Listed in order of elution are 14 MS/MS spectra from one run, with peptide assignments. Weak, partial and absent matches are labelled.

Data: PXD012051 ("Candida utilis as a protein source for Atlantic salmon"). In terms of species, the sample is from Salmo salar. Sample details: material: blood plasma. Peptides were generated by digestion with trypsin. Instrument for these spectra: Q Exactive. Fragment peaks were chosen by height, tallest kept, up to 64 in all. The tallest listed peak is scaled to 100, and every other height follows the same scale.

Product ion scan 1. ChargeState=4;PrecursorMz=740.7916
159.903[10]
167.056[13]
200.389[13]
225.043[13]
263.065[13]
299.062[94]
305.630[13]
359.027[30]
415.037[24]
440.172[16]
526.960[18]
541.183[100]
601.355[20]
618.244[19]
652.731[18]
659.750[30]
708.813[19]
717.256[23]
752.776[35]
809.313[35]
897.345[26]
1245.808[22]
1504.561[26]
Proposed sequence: HC[Carbamidomethyl]DQPSTATNC[Carbamidomethyl]AIAN[Deamidated]GGC[Carbamidomethyl]DHEC[Carbamidomethyl]QNNK (55%)
Annotation: {"659.750": "y11++", "440.172": "y11+++", "717.256": "y12++", "1504.561": "y13", "752.776": "y13++", "809.313": "y14++", "541.183": "b4", "897.345": "b8"}

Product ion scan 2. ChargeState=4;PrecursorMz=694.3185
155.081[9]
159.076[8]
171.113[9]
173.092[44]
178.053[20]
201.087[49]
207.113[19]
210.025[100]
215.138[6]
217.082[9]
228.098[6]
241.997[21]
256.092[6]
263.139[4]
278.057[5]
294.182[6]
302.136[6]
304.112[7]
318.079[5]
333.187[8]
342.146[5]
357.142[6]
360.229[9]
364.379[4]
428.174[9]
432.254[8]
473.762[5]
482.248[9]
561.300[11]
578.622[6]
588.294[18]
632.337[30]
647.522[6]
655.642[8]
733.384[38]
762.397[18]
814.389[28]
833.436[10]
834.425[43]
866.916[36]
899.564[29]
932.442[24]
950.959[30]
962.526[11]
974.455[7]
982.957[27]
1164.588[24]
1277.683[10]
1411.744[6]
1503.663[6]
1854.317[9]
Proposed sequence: AETGSESFTMGM[Oxidation]NHLSDKTTAEVTGR at M+1 (90%) or AETGSESFTMGMNH[Oxidation]LSDKTTAEVTGR at M+1 (10%)
The site of the modification is ambiguous.
Annotation (top candidate): {"333.187": "y3", "432.254": "y4", "561.300": "y5", "632.337": "y6", "733.384": "y7", "834.425": "y8", "962.526": "y9", "1164.588": "y11", "1277.683": "y12", "866.916": "y16++", "932.442": "y17++", "982.957": "y18++", "655.642": "y18+++", "201.087": "b2", "302.136": "b3", "950.959": "y18-CH4SO++", "974.455": "y18-NH3++", "428.174": "b5-H2O", "173.092": "a2", "159.076": "int(TG)", "217.082": "int(SE)", "304.112": "int(SES)"}

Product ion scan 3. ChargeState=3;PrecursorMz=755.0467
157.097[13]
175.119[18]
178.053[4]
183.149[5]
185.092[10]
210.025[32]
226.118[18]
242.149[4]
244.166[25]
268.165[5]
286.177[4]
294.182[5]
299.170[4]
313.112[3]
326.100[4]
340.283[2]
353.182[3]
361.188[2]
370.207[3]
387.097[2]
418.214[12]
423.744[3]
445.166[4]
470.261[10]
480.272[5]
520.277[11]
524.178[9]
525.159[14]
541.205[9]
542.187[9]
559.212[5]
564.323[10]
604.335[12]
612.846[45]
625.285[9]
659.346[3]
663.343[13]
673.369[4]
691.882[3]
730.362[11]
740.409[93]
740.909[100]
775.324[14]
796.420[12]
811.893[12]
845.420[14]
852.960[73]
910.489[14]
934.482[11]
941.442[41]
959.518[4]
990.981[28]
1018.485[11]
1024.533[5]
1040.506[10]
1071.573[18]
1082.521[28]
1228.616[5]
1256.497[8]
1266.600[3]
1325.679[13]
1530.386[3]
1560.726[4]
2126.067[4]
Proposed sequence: TN[Deamidated]GGNNPQPGTPPAPSSPFLRR (50%) or TNGGNN[Deamidated]PQPGTPPAPSSPFLRR (30%) or TNGGN[Deamidated]NPQPGTPPAPSSPFLRR (10%)
The site of the modification is ambiguous.
Annotation (top candidate): {"175.119": "y1", "480.272": "y8++", "564.323": "y10++", "612.846": "y11++", "691.882": "y13++", "740.409": "y14++", "852.960": "y16++", "445.166": "b5", "559.212": "b6", "604.335": "y11-NH3++", "313.112": "b4-H2O", "541.205": "b6-H2O", "542.187": "b6-NH3", "353.182": "int(PGTP)", "740.909": "y14++ iso1"}

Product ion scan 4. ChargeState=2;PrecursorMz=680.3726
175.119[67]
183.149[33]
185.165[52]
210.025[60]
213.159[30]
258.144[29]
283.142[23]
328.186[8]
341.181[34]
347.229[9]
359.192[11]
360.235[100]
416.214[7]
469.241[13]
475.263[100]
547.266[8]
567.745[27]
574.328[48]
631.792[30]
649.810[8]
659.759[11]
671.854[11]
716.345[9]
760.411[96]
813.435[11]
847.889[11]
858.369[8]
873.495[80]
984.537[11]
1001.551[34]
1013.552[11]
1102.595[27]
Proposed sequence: SGLTQLWVN[Deamidated]GKR (99%)
Annotation: {"175.119": "y1", "360.235": "y3", "475.263": "y4", "574.328": "y5", "760.411": "y6", "873.495": "y7", "1001.551": "y8", "1102.595": "y9", "258.144": "b3", "359.192": "b4", "984.537": "y8-NH3", "341.181": "b4-H2O", "469.241": "b5-H2O", "671.854": "prec-NH3++"}

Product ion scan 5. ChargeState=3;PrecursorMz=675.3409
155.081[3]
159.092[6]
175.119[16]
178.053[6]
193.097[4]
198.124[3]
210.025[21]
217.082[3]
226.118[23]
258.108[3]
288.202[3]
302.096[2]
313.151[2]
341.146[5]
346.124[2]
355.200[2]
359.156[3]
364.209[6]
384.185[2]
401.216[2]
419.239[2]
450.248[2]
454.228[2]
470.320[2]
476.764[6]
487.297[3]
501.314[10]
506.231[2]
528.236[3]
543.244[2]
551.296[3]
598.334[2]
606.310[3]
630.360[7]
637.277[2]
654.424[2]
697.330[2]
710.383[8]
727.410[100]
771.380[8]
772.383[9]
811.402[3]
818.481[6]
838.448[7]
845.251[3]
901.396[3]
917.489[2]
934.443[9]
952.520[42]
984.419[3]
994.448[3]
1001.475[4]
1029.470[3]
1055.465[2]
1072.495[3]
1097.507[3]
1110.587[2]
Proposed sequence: [Carbamyl]-KTQELEDNAPQPENVLR (85%)
Annotation: {"175.119": "y1", "288.202": "y2", "501.314": "y4", "630.360": "y5", "727.410": "y6", "364.209": "y6++", "952.520": "y8", "476.764": "y8++", "401.216": "b3", "772.383": "b6", "1072.495": "b9", "710.383": "y6-NH3", "355.200": "y6-H2O++", "838.448": "y7-NH3", "384.185": "b3-NH3", "984.419": "b8-NH3", "1055.465": "b9-NH3", "528.236": "b9-NH3++", "198.124": "int(PQ-CO)", "226.118": "int(PQ)", "258.108": "int(QE)", "341.146": "int(PEN)", "359.156": "int(TQE)"}

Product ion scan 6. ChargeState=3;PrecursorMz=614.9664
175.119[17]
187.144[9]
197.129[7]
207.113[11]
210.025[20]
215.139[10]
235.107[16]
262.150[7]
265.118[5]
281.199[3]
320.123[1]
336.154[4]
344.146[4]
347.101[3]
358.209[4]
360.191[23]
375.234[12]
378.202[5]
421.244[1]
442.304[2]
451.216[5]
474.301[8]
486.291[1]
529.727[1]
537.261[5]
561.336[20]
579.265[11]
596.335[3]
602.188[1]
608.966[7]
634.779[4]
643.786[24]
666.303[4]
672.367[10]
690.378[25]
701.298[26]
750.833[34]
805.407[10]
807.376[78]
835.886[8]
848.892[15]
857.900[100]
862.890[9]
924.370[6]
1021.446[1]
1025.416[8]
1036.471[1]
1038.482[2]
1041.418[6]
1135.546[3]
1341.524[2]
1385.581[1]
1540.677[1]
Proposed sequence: KTLVDEVC[Carbamidomethyl]ADESVLSR plus a sodium ion in place of a proton (+21.982 Da), site not determined (90%)
Annotation: {"175.119": "y1", "262.150": "y2", "375.234": "y3", "474.301": "y4", "561.336": "y5", "690.378": "y6", "805.407": "y7", "1036.471": "y9", "1135.546": "y10", "643.786": "y11++", "701.298": "y12++", "750.833": "y13++", "807.376": "y14++", "857.900": "y15++", "442.304": "b4", "1038.482": "b9", "358.209": "y3-NH3", "672.367": "y6-H2O", "634.779": "y11-H2O++", "848.892": "y15-H2O++", "608.966": "prec-H2O+++", "187.144": "int(TL-CO)", "197.129": "int(TL-H2O)", "215.139": "int(TL)", "347.101": "int(C[Carbamidomethyl]AD)"}

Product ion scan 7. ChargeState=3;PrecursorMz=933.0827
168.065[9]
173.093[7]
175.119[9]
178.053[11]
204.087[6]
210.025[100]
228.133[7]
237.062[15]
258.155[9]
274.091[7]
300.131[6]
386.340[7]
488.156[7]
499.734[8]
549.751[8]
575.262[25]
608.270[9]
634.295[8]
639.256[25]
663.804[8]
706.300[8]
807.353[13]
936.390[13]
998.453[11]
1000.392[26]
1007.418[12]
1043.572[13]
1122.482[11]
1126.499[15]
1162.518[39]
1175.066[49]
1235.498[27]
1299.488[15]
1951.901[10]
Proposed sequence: LNNHEFNQELSAVNNAETMGM[Oxidation]EMR at M+2 (45%) or LNNHEFNQELSAVNNAETMGMEM[Oxidation]R at M+2 (40%)
The site of the modification is ambiguous.
Annotation (top candidate): {"175.119": "y1", "639.256": "y5", "1000.392": "y8", "1299.488": "y11", "228.133": "b2", "608.270": "b5", "1126.499": "b9", "663.804": "b11++", "706.300": "y6-CH4SO", "936.390": "y8-CH4SO", "1007.418": "y9-CH4SO", "300.131": "int(NNA)"}

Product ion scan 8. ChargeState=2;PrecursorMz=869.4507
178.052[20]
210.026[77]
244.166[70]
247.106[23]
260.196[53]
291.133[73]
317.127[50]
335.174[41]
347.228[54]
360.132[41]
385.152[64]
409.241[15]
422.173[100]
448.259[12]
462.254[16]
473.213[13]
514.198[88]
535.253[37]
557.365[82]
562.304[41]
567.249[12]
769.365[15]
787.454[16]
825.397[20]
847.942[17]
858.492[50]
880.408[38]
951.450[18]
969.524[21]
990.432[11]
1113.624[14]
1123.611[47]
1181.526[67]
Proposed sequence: [Carbamyl]-LC[Carbamidomethyl]AQVHQATEPLSLK (75%)
Annotation: {"260.196": "y2", "347.228": "y3", "557.365": "y5", "787.454": "y7", "858.492": "y8", "1123.611": "y10", "562.304": "y10++", "317.127": "b2", "880.408": "b7", "951.450": "b8", "1181.526": "b10", "969.524": "y9-NH3", "360.132": "int(C[Carbamidomethyl]AQ)"}

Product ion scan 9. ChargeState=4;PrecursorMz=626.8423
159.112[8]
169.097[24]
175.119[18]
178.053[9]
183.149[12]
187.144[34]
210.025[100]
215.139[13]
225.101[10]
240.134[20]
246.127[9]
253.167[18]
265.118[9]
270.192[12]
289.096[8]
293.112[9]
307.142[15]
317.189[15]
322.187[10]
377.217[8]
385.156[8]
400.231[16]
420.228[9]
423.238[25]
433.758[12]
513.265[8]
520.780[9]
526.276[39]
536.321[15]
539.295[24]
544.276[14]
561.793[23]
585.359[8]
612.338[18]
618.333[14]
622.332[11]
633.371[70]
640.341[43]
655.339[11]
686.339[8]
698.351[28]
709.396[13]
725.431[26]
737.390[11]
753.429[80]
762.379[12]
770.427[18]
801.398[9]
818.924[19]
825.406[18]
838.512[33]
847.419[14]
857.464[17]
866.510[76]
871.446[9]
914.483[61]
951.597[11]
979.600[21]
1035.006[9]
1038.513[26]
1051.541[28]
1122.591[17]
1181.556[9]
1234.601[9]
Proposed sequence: LRPGDTLLLQC[Carbamidomethyl]LAHGSHPITFR at M+2 (99%)
Annotation: {"175.119": "y1", "322.187": "y2", "423.238": "y3", "536.321": "y4", "633.371": "y5", "317.189": "y5++", "770.427": "y6", "857.464": "y7", "914.483": "y8", "1051.541": "y9", "526.276": "y9++", "1122.591": "y10", "561.793": "y10++", "618.333": "y11++", "698.351": "y12++", "762.379": "y13++", "818.924": "y14++", "270.192": "b2", "539.295": "b5", "640.341": "b6", "753.429": "b7", "377.217": "b7++", "866.510": "b8", "433.758": "b8++", "979.600": "b9", "420.228": "y7-H2O++", "253.167": "b2-NH3", "622.332": "b6-H2O", "725.431": "a7", "838.512": "a8", "951.597": "a9", "187.144": "int(TL-CO)", "215.139": "int(TL)", "289.096": "int(QC[Carbamidomethyl])"}

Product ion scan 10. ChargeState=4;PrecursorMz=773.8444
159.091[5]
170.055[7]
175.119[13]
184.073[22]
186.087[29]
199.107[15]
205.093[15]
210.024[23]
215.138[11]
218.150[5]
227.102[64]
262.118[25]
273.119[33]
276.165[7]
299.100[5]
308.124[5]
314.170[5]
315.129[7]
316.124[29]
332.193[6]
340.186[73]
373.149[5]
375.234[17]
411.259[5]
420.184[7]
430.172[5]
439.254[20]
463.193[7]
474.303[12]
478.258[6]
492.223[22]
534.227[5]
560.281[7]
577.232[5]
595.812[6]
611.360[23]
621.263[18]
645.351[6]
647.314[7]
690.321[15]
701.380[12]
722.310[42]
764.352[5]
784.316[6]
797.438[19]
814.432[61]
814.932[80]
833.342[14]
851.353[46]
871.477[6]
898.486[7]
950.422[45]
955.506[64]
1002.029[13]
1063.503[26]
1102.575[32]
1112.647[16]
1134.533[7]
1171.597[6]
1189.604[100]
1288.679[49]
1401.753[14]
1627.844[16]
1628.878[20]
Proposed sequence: ITSGYMMMTGMYYNAELAIVETEC[Carbamidomethyl]NAK at M+1 (80%) or ITSGYMMMTGMYYN[Deamidated]AELAIVETEC[Carbamidomethyl]NAK (10%)
A deamidated peptide is hard to tell from a heavier isotope of the unmodified one.
Annotation (top candidate): {"218.150": "y2", "332.193": "y3", "492.223": "y4", "621.263": "y5", "722.310": "y6", "851.353": "y7", "950.422": "y8", "1063.503": "y9", "1134.533": "y10", "215.138": "b2", "833.342": "y7-H2O"}

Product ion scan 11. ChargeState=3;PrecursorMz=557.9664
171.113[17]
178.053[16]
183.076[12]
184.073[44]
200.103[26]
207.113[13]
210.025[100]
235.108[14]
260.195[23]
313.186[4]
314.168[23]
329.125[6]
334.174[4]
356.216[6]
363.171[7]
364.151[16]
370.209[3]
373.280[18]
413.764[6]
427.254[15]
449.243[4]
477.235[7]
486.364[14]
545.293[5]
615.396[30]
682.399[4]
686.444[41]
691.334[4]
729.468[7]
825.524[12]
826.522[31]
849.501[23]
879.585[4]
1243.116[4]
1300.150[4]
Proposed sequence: GIAQYAAM[Oxidation]YAEILLK at M+1 (99%)
Annotation: {"260.195": "y2", "373.280": "y3", "486.364": "y4", "615.396": "y5", "686.444": "y6", "849.501": "y7", "171.113": "b2", "370.209": "b4", "313.186": "int(IAQ)", "314.168": "int(AEI)", "356.216": "int(EIL)", "364.151": "int(YAE)", "427.254": "int(AEIL)", "477.235": "int(YAEI)"}

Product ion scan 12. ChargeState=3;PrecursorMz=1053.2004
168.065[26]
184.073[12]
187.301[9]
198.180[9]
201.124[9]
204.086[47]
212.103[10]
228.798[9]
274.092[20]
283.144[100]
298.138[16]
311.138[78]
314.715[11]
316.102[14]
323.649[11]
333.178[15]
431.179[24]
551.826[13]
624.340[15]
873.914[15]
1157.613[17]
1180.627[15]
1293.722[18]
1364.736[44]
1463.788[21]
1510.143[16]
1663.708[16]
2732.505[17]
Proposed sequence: FYLSEGFTVDFTNTAVAIETINKYVGEK at M+1 (55%)
Annotation: {"333.178": "y3", "1180.627": "y10", "1293.722": "y11", "1364.736": "y12", "1463.788": "y13", "311.138": "b2", "283.144": "a2", "201.124": "int(LS)"}

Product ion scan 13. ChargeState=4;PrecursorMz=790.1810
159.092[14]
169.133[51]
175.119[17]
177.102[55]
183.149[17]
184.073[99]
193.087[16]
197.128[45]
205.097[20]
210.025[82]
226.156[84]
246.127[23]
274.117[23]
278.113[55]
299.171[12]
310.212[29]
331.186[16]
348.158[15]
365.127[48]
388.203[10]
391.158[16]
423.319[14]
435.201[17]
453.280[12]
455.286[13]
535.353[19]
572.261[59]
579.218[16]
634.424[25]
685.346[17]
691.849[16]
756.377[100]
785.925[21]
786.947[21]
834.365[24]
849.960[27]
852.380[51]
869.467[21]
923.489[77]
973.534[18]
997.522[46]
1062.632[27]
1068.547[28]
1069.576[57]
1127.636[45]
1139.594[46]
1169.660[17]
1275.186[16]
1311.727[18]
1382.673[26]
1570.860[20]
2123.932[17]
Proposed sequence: GFC[Carbamidomethyl]IAEPKPLVVFQDFFVSLRLPYSVK at M+1 (90%)
Annotation: {"1062.632": "y9", "1570.860": "y13", "785.925": "y13++", "849.960": "y14++", "923.489": "y15++", "1127.636": "y19++", "205.097": "b2", "365.127": "b3", "1311.727": "b12", "1139.594": "b20-NH3++", "177.102": "a2", "310.212": "int(PLV)", "348.158": "int(PYS)", "391.158": "int(FQD)", "634.424": "int(PKPLVV)"}

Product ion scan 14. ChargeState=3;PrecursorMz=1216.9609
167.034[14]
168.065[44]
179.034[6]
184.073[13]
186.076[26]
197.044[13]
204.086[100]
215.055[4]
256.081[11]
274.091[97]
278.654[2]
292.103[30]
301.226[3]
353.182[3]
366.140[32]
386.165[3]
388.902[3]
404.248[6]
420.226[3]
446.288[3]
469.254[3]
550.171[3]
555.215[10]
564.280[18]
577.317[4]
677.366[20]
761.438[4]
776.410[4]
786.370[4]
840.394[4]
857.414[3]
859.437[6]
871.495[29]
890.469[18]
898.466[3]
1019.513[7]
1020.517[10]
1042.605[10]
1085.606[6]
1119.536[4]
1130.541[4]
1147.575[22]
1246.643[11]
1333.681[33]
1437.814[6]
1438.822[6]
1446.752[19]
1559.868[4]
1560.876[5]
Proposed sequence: QSSTWLTAYVVKVFAMSSTLISVQENVLC[Carbamidomethyl]SAVK at M+2 (90%)
Annotation: {"404.248": "y4", "564.280": "y5", "677.366": "y6", "890.469": "y8", "1019.513": "y9", "1147.575": "y10", "1246.643": "y11", "1333.681": "y12", "1446.752": "y13", "1559.868": "y14", "1130.541": "y10-NH3", "386.165": "b4-H2O", "786.370": "b7-H2O", "857.414": "b8-H2O", "1119.536": "b10-H2O", "898.466": "b16-NH3++", "1020.517": "y9 iso1", "1560.876": "y14 iso1"}